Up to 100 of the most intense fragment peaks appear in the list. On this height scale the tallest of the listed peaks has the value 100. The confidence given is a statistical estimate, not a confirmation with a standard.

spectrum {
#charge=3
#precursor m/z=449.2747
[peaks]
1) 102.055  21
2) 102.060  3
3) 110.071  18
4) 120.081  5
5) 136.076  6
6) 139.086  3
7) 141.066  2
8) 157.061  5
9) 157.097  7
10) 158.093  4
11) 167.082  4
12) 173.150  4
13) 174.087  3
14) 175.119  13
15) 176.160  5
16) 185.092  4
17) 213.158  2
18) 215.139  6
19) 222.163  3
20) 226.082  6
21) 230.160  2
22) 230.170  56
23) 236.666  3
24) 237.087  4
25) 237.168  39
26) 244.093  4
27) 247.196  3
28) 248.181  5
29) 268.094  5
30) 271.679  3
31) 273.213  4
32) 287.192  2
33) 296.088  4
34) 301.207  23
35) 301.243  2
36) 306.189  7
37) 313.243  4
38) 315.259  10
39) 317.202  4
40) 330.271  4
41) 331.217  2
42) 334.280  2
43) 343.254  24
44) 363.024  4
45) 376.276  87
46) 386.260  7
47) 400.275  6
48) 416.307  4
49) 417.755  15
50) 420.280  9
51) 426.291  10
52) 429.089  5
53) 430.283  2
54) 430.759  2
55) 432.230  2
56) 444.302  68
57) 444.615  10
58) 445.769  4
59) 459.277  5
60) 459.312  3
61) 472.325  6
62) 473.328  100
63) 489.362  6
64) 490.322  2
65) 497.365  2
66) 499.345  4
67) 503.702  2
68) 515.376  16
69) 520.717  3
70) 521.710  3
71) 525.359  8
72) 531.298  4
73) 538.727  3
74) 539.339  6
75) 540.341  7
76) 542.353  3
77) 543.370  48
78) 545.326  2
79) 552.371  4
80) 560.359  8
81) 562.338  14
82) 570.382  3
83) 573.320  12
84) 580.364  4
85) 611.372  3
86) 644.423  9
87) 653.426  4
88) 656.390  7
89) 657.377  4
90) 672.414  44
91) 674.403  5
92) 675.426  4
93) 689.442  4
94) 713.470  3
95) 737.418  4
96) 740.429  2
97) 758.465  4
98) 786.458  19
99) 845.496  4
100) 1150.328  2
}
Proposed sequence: (tmt)-LTVENSPK(tmt) - firm
Chemical formula: C54[13C]8H106N12[15N]2O18; Monoisotopic mass: 1344.8019 Da; Precursor error: +0.3 ppm; Matched intensity: 64%; Cleavages seen: 7 of 7; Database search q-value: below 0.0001; Precursor neutral mass: 1344.802 Da; Residues whose order the peaks leave open: none
Fragment ions: y1 376.276 | y2 473.328 | y2 2+ 237.168 | y3 560.359 | y4 674.403 | b1 343.254 | b2 444.302 | b3 543.370 | b4 672.414 | b5 786.458 | y3-H2O 542.353 | y3-H2O 2+ 271.679 | y4-H2O 656.390 | y4-NH3 657.377 | b2-H2O 426.291 | b3-H2O 525.359 | a1 315.259 | a2 416.307 | a3 515.376 | a4 644.423 | a5 758.465 | internal SP-CO 157.097 | internal SP-H2O 167.082 | internal SP 185.092 | internal EN-H2O 226.082 | internal EN 244.093 | Imm-E 102.055 | whole tag 230.170

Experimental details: Source organism: Rattus norvegicus. Sample conditions: strain: INS-1E; material: cell lysate; medium: Krebs-Ringer bicarbonate HEPES buffer; multiplexed conditions: high glucose 16.7 mM and low glucose 2.5 mM at 5, 30 and 60 min. Proteins were cut into peptides with trypsin. The experiment used LTQ Orbitrap Elite as its mass spectrometer.